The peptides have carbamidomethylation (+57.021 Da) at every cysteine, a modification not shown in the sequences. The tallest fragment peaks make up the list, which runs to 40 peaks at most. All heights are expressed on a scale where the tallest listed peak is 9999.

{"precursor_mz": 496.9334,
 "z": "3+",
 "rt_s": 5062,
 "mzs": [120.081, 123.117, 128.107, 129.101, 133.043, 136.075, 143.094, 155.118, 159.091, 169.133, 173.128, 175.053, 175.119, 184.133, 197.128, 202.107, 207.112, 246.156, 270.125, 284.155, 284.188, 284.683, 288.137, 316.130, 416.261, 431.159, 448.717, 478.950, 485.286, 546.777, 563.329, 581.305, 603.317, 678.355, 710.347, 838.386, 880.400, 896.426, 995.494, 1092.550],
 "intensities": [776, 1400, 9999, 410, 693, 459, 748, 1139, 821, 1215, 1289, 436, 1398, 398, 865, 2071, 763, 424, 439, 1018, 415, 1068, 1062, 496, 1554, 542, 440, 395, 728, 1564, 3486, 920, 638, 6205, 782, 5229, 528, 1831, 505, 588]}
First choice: [Acetyl]-LQLPVWEYKDR
Probability: 0.85
Other candidates: nothing close
Mods: acetylation on the N-terminus
Elemental formula: C70H105N17O19
Theoretical neutral mass: 1487.7773 Da
Mass error: +0.7 ppm
Explained intensity: 36%
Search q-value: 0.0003
Source protein: ATP-dependent RNA helicase DHX15 (Dhx15, O35286)
Position in protein: 135-145
Organism: Mus musculus
Neutral mass: 1487.778 Da
Residues whose order the peaks leave open: L1-Q2, Y8-D10
What each peak is:
128.107  a1
136.075  Y immonium
159.091  W immonium
175.119  y1
448.717  y6 2+
546.777  y8 2+
581.305  y4
603.317  y9 2+
710.347  y5
896.426  y6
995.494  y7
1092.550  y8

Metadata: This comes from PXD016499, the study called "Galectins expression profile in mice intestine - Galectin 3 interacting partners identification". The biological material was derived from Mus musculus. Sample details: strain: C57BL/6; material: jejunum enterocytes. Protease for the digest: trypsin. Fragmented by HCD.